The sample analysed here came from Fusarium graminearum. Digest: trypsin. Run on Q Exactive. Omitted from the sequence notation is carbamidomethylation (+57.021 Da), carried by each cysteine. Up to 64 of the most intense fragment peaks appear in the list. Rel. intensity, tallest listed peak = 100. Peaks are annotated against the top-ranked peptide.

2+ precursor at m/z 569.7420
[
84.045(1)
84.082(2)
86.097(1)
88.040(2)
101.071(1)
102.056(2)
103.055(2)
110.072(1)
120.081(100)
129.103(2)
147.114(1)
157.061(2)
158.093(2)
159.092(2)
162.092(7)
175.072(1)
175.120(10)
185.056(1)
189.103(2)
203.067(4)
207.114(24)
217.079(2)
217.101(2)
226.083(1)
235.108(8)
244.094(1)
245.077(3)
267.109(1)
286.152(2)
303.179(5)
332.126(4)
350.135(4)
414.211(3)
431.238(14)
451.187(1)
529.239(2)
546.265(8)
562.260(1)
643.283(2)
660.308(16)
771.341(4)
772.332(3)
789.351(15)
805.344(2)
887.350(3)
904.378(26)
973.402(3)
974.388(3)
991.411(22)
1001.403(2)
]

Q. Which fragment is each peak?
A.
175.120  y1
303.179  y2
431.238  y3
546.265  y4
660.308  y5
789.351  y6
904.378  y7
991.411  y8
235.108  b2
350.135  b3
158.093  y1-NH3
286.152  y2-NH3
414.211  y3-NH3
529.239  y4-NH3
643.283  y5-NH3
771.341  y6-H2O
772.332  y6-NH3
887.350  y7-NH3
973.402  y8-H2O
974.388  y8-NH3
217.101  b2-H2O
332.126  b3-H2O
207.114  a2
175.072  SD-CO internal
185.056  SD-H2O internal
203.067  SD internal
226.083  EN-H2O internal
244.094  EN internal
245.077  DE internal
84.045  imm E-H2O
88.040  imm D
101.071  imm Q
102.056  imm E
120.081  imm F

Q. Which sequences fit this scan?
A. FSDENDQQR
How sure: confident, 99%
Alternative assignments: none

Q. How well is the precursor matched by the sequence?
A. The computed m/z is 569.7416; the error is therefore +0.7 ppm.

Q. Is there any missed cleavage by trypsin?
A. No missed sites.

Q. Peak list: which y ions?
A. y1, y2, y3, y4, y5, y6, y7 and y8.